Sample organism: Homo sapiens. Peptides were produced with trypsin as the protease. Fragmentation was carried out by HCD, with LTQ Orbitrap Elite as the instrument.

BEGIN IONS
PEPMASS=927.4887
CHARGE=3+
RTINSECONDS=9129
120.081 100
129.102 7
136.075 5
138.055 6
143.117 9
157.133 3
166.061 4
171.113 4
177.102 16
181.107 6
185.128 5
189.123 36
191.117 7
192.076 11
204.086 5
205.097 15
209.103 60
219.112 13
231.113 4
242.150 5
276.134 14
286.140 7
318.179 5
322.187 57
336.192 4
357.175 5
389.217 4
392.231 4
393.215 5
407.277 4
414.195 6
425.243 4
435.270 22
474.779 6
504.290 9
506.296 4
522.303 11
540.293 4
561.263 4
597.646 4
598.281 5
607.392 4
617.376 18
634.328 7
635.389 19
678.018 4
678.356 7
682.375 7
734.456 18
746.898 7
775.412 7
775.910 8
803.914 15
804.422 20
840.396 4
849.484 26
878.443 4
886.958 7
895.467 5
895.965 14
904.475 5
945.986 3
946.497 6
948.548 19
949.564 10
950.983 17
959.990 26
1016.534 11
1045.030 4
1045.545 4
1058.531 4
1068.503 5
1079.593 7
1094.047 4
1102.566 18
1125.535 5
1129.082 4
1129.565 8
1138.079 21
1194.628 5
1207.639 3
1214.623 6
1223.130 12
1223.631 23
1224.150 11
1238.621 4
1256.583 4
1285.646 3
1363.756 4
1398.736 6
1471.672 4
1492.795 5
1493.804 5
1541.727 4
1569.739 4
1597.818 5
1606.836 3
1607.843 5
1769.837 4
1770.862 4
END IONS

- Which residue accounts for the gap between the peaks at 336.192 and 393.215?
  The match is glycine (G): gap 57.023, residue mass 57.021.

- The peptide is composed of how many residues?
  27 residues long.

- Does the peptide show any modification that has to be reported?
  No, nothing to report.

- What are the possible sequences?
  - AHLLSLVDVMQREGGPSQIGDALGFAV 0.99

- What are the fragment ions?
  * 189.123 = y2
* 336.192 = y3
* 393.215 = y4
* 506.296 = y5
* 209.103 = b2
* 322.187 = b3
* 435.270 = b4
* 522.303 = b5
* 635.389 = b6
* 734.456 = b7
* 849.484 = b8
* 425.243 = b8^2
* 948.548 = b9
* 474.779 = b9^2
* 1079.593 = b10
* 540.293 = b10^2
* 1207.639 = b11
* 1363.756 = b12
* 682.375 = b12^2
* 1492.795 = b13
* 746.898 = b13^2
* 775.412 = b14^2
* 1606.836 = b15
* 803.914 = b15^2
* 895.965 = b17^2
* 959.990 = b18^2
* 1016.534 = b19^2
* 1102.566 = b21^2
* 1138.079 = b22^2
* 1194.628 = b23^2
* 1223.130 = b24^2
* 171.113 = y2-H2O
* 318.179 = y3-H2O
* 504.290 = b5-H2O
* 617.376 = b6-H2O
* 886.958 = b17-H2O^2
* 950.983 = b18-H2O^2
* 1094.047 = b21-NH3^2
* 1129.082 = b22-H2O^2
* 1129.565 = b22-NH3^2
* 181.107 = a2
* 407.277 = a4
* 607.392 = a6
* 157.133 = internal AL-CO
* 177.102 = internal GF-CO
* 185.128 = internal AL
* 191.117 = internal FA-CO
* 205.097 = internal GF
* 219.112 = internal FA
* 242.150 = internal QI
* 276.134 = internal GFA
* 286.140 = internal IGD
* 357.175 = internal IGDA
* 389.217 = internal ALGF
* 414.195 = internal QIGD
* 598.281 = internal PSQIGD
* 120.081 = F immonium
* 775.910 = b14^2 M+1
* 804.422 = b15^2 M+1
* 1223.631 = b24^2 M+1
* 1493.804 = b13 M+1
* 1607.843 = b15 M+1

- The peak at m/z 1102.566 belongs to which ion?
  The signal at m/z 1102.566 corresponds to b21^2, namely the first 21 residues (AHLLSLVDVMQREGGPSQIGD), charge 2+.